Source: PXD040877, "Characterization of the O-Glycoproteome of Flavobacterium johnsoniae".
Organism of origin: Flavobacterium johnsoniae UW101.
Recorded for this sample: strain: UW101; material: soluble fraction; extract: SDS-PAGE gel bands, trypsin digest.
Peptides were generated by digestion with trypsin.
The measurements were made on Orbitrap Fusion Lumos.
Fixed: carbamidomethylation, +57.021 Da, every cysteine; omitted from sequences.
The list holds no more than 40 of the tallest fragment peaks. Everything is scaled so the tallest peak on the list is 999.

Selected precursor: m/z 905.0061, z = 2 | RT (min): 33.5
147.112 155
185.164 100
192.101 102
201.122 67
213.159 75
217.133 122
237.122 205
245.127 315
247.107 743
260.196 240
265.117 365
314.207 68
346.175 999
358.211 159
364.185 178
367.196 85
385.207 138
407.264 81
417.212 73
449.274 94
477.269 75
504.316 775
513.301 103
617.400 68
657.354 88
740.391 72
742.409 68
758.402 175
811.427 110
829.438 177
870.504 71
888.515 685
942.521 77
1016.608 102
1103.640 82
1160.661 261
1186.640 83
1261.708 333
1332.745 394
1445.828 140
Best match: YTVIATGSKPSSLPFIK (prob. 99%)
Mods: none
Chemical formula: C85H137N19O24
Precursor error: -5.9 ppm
Backbone bonds with an ion: 13 of 16
From protein: Dihydrolipoyl dehydrogenase (Fjoh_2133, A5FI10)
Organism: Flavobacterium johnsoniae
Residues whose order the peaks leave open: Y1-T2, P10-S12
Ions assigned:
147.11	y1
185.16	internal-VI-CO
201.12	internal-TV
213.16	internal-VI
217.13	internal-PF-CO
237.12	a2
245.13	internal-PF
247.11	b2-H2O
260.20	y2
265.12	b2
314.21	internal-TVI
346.18	b3-H2O
358.21	internal-LPF
364.19	b3
385.21	internal-PSSL
407.26	y3
449.27	a4
477.27	b4
504.32	y4
617.40	y5
870.50	y8-H2O
888.52	y8
1016.61	y9
1103.64	y10
1160.66	y11
1261.71	y12
1332.75	y13
1445.83	y14